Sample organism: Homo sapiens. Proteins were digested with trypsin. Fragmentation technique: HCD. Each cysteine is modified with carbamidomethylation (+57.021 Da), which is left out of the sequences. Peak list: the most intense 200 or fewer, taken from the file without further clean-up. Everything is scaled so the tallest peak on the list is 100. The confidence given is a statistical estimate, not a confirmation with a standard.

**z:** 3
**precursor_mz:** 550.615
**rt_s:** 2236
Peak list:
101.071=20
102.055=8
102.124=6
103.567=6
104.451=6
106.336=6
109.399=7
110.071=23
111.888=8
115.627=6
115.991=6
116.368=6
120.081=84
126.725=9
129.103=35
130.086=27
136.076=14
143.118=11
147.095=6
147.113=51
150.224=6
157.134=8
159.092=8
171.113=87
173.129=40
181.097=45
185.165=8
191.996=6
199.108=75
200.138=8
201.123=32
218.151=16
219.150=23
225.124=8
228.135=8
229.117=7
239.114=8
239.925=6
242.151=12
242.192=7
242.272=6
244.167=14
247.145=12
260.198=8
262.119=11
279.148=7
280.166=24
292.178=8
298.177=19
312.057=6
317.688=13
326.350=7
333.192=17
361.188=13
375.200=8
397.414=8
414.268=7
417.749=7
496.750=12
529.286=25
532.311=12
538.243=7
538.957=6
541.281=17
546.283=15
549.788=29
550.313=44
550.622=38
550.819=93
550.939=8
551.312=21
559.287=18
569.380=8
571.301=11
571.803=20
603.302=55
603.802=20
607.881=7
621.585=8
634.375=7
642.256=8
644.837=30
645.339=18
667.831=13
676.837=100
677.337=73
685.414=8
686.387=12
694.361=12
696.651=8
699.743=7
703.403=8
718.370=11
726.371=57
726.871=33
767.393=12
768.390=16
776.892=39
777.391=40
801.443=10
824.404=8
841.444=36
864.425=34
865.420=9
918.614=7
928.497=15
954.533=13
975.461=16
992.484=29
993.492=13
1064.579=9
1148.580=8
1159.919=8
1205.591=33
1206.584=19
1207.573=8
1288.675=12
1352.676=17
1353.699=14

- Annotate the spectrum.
  147.113 [y1], 218.151 [y2], 244.167 [y4(2+)], 634.375 [y5], 317.688 [y5(2+)], 375.200 [y6(2+)], 864.425 [y7], 992.484 [y8], 496.750 [y8(2+)], 546.283 [y9(2+)], 1148.580 [y10], 1205.591 [y11], 603.302 [y11(2+)], 1352.676 [y12], 676.837 [y12(2+)], 726.371 [y13(2+)], 776.892 [y14(2+)], 199.108 [b2], 298.177 [b3], 559.287 [b6], 129.103 [y1-H2O], 130.086 [y1-NH3], 200.138 [y2-H2O], 201.123 [y2-NH3], 975.461 [y8-NH3], 571.301 [y11-CH4SO(2+)], 1288.675 [y12-CH4SO], 644.837 [y12-CH4SO(2+)], 667.831 [y12-H2O(2+)], 181.097 [b2-H2O], 280.166 [b3-H2O], 541.281 [b6-H2O], 768.390 [b8-H2O], 171.113 [a2], 529.286 [prec-CH4SO(3+)], 219.150 [internal VF-CO], 228.135 [internal VQ], 247.145 [internal VF], 262.119 [internal FGG], 361.188 [internal VFGG], 101.071 [imm(Q)], 120.081 [imm(F)], 603.802 [y11(2+) iso1], 645.339 [y12-CH4SO(2+) iso1], 677.337 [y12(2+) iso1], 726.871 [y13(2+) iso1], 777.391 [y14(2+) iso1], 993.492 [y8 iso1]

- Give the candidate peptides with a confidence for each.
    PTVFGGVQDDM[+15.9949]RIAK 99%

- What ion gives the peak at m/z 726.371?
  The peak at m/z 726.371 comes from y13(2+), that is, the last 13 residues (VFGGVQDDMRIAK), charge 2+.

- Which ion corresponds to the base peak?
  m/z 676.837 represents y12(2+), namely the last 12 residues (FGGVQDDMRIAK), charge 2+.